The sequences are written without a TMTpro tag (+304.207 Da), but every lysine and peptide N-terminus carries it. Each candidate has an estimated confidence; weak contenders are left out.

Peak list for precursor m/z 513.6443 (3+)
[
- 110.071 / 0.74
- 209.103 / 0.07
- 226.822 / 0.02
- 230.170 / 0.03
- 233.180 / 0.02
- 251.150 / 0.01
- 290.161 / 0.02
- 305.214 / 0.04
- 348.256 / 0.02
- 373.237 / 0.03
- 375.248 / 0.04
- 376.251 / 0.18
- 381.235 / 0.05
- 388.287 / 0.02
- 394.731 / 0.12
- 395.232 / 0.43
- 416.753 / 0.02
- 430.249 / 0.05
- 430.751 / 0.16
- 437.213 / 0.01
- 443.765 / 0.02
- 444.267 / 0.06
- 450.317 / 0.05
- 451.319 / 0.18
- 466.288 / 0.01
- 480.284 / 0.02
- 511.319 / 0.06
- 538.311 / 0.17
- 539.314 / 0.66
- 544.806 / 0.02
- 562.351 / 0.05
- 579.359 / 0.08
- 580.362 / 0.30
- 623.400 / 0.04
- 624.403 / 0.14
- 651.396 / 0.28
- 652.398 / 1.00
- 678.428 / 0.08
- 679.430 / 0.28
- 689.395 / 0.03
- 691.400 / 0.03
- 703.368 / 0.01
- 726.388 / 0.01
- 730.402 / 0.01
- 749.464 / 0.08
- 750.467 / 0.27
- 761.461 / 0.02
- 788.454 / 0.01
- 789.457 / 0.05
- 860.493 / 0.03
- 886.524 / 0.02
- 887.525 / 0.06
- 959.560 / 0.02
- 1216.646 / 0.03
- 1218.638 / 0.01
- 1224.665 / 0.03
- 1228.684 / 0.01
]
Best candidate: AYIHAVEK - almost certain
Modifications: only the fixed ones
Molecular formula: C59[13C]14H117N13[15N]4O18
Theoretical neutral mass: 1537.9114 Da
Mass error: -0.2 ppm
Matched intensity: 77%
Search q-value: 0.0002
Order not shown by the fragments: none
Ions assigned: {"y1": 451.32, "y2": 580.36, "y3": 679.43, "y4": 750.47, "y5": 887.53, "y5++": 444.27, "b1": 376.25, "b2": 539.31, "b3": 652.40, "b4": 789.46, "b4++": 395.23, "b5": 860.49, "b5++": 430.75, "b6": 959.56, "b6++": 480.28, "b7++": 544.81, "y2-H2O": 562.35, "a1": 348.26, "a2": 511.32, "a3": 624.40, "a4": 761.46, "internal HA": 209.10, "internal IH": 251.15, "internal HAVE": 437.21, "Imm-H": 110.07, "intact tag": 305.21}

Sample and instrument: Sample source (organism): Bdellovibrio bacteriovorus HD100. The sample: strain: HD100 and K-12 MG1655; material: cell pellet; genotype: wild type; medium: Ca/HEPES buffer. Proteins were subjected to digestion with trypsin. Mass spectrometer used: Orbitrap Fusion Lumos.